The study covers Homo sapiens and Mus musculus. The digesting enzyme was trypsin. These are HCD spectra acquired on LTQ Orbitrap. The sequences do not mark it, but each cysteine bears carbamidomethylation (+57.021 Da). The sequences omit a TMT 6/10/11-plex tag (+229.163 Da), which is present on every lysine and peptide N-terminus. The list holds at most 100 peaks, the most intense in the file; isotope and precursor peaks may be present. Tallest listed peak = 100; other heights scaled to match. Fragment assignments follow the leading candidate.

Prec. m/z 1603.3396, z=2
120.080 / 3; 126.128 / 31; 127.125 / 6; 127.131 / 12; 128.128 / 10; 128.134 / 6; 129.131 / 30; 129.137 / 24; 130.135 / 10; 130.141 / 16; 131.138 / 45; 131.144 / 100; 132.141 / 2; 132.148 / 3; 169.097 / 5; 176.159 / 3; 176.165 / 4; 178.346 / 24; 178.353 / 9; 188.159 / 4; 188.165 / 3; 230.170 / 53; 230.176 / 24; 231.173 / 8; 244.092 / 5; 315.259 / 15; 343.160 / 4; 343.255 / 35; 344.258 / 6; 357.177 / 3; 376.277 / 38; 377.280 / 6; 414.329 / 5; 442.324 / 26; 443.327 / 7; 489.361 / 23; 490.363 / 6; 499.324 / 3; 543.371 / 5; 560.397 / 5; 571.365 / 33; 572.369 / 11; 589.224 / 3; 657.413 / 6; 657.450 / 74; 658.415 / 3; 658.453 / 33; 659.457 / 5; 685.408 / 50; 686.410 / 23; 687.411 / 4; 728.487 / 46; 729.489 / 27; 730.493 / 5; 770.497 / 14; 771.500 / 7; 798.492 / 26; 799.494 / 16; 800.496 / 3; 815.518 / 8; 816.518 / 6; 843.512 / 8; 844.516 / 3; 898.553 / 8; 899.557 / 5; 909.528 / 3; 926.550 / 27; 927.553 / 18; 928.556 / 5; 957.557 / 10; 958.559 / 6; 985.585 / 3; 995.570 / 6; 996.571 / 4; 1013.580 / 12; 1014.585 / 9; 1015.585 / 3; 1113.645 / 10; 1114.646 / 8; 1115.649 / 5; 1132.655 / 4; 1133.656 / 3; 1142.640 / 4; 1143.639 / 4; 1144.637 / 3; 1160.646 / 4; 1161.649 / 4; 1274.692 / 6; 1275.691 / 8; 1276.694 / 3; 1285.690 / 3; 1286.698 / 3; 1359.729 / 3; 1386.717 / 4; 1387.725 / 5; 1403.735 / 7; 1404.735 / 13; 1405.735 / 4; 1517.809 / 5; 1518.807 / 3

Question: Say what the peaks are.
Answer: 131.144 = reporter | 657.450 = y4 | 230.170 = cleaved tag | 685.408 = b4 | 728.487 = y5 | 131.138 = reporter | 376.277 = y1 | 343.255 = b1 | 658.453 = y4 iso1 | 571.365 = b3 | 126.128 = reporter | 129.131 = reporter | 926.550 = b6 | 729.489 = y5 iso1 | 442.324 = b2 | 798.492 = b5 | 129.137 = reporter | 686.410 = b4 iso1 | 489.361 = y2 | 927.553 = b6 iso1 | 799.494 = b5 iso1 | 130.141 = reporter | 315.259 = a1 | 770.497 = a5 | 127.131 = reporter | 1013.580 = b7 | 572.369 = b3 iso1 | 1113.645 = y9 | 128.128 = reporter | 130.135 = reporter | 957.557 = y7 | 1014.585 = b7 iso1 | 1114.646 = y9 iso1 | 898.553 = a6 | 843.512 = y6 | 1275.691 = b9 iso1 | 231.173 = cleaved tag iso1 | 443.327 = b2 iso1 | 1403.735 = b10 | 771.500 = a5 iso1 | 377.280 = y1 iso1 | 128.134 = reporter | 490.363 = y2 iso1 | 344.258 = b1 iso1 | 958.559 = y7 iso1 | 1274.692 = b9 | 657.413 = a4 | 127.125 = reporter | 995.570 = b7-H2O | 560.397 = y3 | 730.493 = y5 iso2 | 899.557 = a6 iso1 | 659.457 = y4 iso2 | 543.371 = a3 | 169.097 = internal AP | 928.556 = b6 iso2 | 1115.649 = y9 iso2 | 244.092 = internal EN | 414.329 = a2 | 1142.640 = b8-H2O | 1160.646 = b8 | 1143.639 = b8-H2O iso1 | 687.411 = b4 iso2 | 996.571 = b7-H2O iso1 | 1132.655 = a8 | 1161.649 = b8 iso1 | 343.160 = internal VEN | 1276.694 = b9 iso2 | 800.496 = b5 iso2 | 844.516 = y6 iso1 | 985.585 = a7 | 1285.690 = y11 | 132.148 = reporter iso1 | 658.415 = a4 iso1 | 909.528 = b6-NH3 | 1144.637 = b8-H2O iso2 | 357.177 = internal ENL | 1133.656 = a8 iso1 | 1286.698 = y11 iso1 | 1015.585 = b7 iso2 | 120.080 = imm F | 132.141 = reporter iso1

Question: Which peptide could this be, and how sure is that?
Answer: IVENLQSFNEITAMTGDGVNDAPALK
Est. probability: 0.99

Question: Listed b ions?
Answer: b1, b2, b3, b4, b5, b6, b7, b8, b9 and b10.

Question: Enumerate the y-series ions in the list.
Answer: y1, y2, y3, y4, y5, y6, y7, y9 and y11.

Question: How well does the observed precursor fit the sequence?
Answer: -3.0 ppm, based on a calculated m/z of 1603.3444.